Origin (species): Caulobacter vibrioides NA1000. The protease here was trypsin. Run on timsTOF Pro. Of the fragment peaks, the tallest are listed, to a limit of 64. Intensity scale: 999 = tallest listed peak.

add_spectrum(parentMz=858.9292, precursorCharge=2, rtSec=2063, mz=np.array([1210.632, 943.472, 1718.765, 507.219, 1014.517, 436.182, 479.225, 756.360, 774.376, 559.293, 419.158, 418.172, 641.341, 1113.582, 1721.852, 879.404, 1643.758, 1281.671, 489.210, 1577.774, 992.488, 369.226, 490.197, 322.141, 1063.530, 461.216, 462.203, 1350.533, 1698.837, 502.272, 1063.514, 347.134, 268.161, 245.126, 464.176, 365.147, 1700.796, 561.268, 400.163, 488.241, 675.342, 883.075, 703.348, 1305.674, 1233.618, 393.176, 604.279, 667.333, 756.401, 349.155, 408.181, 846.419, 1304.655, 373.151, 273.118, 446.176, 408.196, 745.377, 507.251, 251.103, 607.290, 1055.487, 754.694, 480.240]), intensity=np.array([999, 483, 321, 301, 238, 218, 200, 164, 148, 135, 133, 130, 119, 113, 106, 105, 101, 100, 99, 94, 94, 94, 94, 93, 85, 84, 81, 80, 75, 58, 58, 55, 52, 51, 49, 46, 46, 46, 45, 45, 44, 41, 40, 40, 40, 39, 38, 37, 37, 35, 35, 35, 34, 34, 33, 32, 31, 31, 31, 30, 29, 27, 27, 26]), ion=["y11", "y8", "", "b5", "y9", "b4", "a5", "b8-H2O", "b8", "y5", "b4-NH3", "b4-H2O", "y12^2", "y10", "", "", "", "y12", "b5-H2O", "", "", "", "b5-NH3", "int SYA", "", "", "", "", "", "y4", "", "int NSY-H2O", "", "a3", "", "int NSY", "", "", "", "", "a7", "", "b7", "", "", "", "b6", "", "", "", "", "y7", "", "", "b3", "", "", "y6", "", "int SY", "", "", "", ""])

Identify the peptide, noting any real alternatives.
ANSYAPVAPTWGVNNR
Confidence in the match: confident

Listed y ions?
y4, y5, y6, y7, y8, y9, y10, y11 and y12.

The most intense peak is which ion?
The ion y11 gives the peak at m/z 1210.632; it corresponds to the last 11 residues (PVAPTWGVNNR), charge 1+.

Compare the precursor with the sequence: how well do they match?
The mass error is +3.4 ppm, as the calculated m/z is 858.9263.

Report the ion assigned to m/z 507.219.
The peak at m/z 507.219 is assigned to b5, which represents the first 5 residues (ANSYA), charge 1+.